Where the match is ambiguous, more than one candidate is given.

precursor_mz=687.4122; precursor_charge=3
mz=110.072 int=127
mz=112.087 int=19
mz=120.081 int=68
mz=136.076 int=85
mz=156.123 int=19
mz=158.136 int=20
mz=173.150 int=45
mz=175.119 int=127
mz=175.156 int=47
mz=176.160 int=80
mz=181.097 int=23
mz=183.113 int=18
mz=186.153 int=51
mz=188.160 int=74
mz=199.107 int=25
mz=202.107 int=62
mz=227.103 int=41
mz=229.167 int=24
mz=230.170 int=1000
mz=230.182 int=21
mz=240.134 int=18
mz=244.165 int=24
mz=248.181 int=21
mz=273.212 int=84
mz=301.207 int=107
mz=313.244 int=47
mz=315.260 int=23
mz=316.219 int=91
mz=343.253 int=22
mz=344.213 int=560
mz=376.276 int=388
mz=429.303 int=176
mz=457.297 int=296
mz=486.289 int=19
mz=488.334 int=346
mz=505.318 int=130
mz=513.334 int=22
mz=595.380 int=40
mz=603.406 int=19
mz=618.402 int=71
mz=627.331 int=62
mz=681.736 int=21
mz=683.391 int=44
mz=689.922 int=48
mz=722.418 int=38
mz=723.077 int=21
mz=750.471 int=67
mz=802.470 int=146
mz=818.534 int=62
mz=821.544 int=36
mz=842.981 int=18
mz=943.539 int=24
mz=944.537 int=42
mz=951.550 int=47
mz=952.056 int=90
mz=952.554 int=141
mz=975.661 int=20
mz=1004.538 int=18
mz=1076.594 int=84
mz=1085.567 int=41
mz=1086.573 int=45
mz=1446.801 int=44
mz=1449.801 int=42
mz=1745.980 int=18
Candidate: (+229.16)-NLPESTVDK(+229.16)LEK(+229.16)
Confidence in the match: very high, 99%
Modifications: a TMT 6/10/11-plex tag on the N-terminus, a TMT 6/10/11-plex tag on K9 and a TMT 6/10/11-plex tag on K12; Formula: C83[13C]12H161N18[15N]3O28; Theoretical neutral mass: 2059.2134 Da; Cleavages seen: 8 of 11; Order not shown by the fragments: P3-E4, S5-T6, V7-D8
Annotation: 230.170 (tag ion) | 344.213 (b1) | 376.276 (y1) | 488.334 (y4^2) | 457.297 (b2) | 429.303 (a2) | 802.470 (y10^2) | 505.318 (y2) | 316.219 (a1) | 618.402 (y3) | 1086.573 (b8 13C) | 683.391 (b4) | 1085.567 (b8) | 227.103 (internal-PE) | 595.380 (y6^2) | 199.107 (internal-PE-28) | 681.736 (precursor-17^3) | 975.661 (y4) | 842.981 (b11^2)

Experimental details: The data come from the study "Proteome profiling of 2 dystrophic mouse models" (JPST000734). Sampled organism(s): Mus musculus. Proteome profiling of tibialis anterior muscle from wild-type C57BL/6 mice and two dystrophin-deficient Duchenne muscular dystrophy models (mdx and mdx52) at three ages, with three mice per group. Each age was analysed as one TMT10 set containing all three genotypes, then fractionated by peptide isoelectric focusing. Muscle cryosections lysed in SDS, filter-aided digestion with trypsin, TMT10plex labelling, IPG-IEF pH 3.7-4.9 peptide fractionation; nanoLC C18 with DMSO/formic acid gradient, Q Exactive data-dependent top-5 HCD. Sample details: strain: C57BL/6 background; material: tibialis anterior muscle; health: mixed: healthy and Duchenne muscular dystrophy models; multiplexed genotypes: wild type, mdx, mdx52 (3 mice each); fraction: IEF fraction 67. The protease used was trypsin. Fragmentation by HCD; spectra measured on Q Exactive.